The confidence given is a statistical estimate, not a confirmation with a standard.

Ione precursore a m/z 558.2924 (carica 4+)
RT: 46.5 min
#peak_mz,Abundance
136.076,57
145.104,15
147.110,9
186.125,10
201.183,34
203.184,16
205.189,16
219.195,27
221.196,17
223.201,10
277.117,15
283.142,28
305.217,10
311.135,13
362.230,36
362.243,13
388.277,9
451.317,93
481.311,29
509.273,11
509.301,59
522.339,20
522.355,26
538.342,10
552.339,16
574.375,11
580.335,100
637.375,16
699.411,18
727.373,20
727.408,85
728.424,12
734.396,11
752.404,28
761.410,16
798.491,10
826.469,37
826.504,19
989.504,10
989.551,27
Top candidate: (+304.21)-GFAFVYFENVDDAK(+304.21) (prob. 99%)
Chemical formula: C91[13C]14H152N22[15N]2O29
Intensity explained: 68%
Bond coverage: 10 of 13
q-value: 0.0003
Protein: RRM domain-containing protein (TRA2B, A0ABI8A1B8)
Position in protein: 160-173
Organism: Felis catus
Precursor neutral mass: 2229.140 Da
Residues the ladder does not order: F7-V10
Fragment annotation:
m/z 136.08: Y immonium
m/z 277.12: internal-FE
m/z 283.14: internal-YF-CO
m/z 311.14: internal-YF
m/z 362.23: b1
m/z 451.32: y1
m/z 481.31: a2
m/z 509.30: b2
m/z 522.36: y2
m/z 552.34: a3
m/z 580.34: b3
m/z 637.38: y3
m/z 699.41: a4
m/z 727.41: b4
m/z 734.40: y4-H2O
m/z 752.40: y4
m/z 826.47: b5
m/z 989.55: b6

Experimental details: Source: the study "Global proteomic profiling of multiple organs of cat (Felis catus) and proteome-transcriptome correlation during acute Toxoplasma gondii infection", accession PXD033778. Sample source (organism): Felis catus. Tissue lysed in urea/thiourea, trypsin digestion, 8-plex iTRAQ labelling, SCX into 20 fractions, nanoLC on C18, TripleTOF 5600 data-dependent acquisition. The sample: time: 7 days post-infection. Peptides were produced with trypsin as the protease. Measurements were performed with TripleTOF 5600 as the instrument.